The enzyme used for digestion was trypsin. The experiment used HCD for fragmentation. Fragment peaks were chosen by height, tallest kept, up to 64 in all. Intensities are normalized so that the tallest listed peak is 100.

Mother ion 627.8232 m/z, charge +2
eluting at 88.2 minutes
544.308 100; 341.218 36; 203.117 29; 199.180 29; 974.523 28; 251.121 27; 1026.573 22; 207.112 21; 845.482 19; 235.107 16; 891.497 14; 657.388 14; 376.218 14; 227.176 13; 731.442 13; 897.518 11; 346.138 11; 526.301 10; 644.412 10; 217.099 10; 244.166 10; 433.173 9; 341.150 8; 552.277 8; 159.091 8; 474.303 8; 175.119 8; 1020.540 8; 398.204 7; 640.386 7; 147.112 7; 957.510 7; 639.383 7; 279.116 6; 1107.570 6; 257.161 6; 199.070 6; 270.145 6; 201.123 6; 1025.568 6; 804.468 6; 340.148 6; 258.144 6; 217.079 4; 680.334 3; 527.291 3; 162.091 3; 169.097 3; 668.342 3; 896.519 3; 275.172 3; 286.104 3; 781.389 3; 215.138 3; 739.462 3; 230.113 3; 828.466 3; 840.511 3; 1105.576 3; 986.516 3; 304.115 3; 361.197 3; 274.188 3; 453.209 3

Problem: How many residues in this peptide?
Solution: Length: 11 residues.

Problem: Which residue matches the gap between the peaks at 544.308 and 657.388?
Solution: Gap: 113.080 | Match: leucine or isoleucine (L/I) | Residue mass: 113.084

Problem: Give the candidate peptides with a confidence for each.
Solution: FSESFIPATQK [0.99]

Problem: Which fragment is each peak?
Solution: y1 = 147.112; a2 = 207.112; b2-H2O = 217.099; b2 = 235.107; y2-H2O = 257.161; y2-NH3 = 258.144; internal-PAT = 270.145; y2 = 275.172; internal-SES-H2O = 286.104; internal-SES = 304.115; b3-H2O = 346.138; y3 = 376.218; internal-PATQ = 398.204; b4-H2O = 433.173; y5-H2O = 526.301; y5-NH3 = 527.291; y5 = 544.308; y6-H2O = 639.383; y6 = 657.388; y7 = 804.468; y8 = 891.497; y9 = 1020.540; y10 = 1107.570